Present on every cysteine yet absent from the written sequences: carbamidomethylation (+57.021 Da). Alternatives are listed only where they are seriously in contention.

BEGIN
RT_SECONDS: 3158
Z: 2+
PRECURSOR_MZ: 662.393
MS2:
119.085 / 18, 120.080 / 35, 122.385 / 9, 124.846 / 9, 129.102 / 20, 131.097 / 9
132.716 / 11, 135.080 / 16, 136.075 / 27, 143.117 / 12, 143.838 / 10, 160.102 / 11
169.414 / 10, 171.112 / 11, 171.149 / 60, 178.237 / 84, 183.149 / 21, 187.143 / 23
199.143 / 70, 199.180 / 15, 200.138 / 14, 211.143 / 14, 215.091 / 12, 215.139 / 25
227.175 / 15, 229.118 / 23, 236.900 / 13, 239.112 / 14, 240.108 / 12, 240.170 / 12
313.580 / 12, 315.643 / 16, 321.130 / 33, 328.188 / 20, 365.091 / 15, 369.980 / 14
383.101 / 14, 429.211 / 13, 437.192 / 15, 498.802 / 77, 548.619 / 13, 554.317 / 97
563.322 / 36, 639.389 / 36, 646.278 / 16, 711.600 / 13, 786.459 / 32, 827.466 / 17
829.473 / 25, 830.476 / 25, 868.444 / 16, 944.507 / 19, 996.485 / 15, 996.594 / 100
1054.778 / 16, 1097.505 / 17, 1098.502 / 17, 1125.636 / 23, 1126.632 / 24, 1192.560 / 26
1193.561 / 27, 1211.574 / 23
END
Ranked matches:
  VVEPLFHLLTR: very likely, 90%
Elemental formula: C63H102N16O15
Intensity explained: 41%
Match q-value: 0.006
Measured neutral mass: 1322.771 Da
Fragment ions:
y5+ 639.389
y6+ +F 786.459
y8+ +PL 996.594
y8++ 498.802
y9+ +E 1125.636
y9++ 563.322
b2+ +VV 199.143
b3+ +E 328.188
y9-H2O++ 554.317
a2+ 171.149
immonium F 120.080
y9+ isotope 1126.632

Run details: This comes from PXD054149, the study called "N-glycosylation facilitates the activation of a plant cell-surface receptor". Source organism: Arabidopsis thaliana. Sample conditions: material: seedlings, MIK2-HA gel band; genotype: 35S::MIK2-HA overexpression; time: 2 weeks; medium: 1/2 MS plates; extract: anti-HA immunoprecipitation, in-gel trypsin digest. Digestion: trypsin. Data were collected with HCD fragmentation on Orbitrap Fusion Lumos.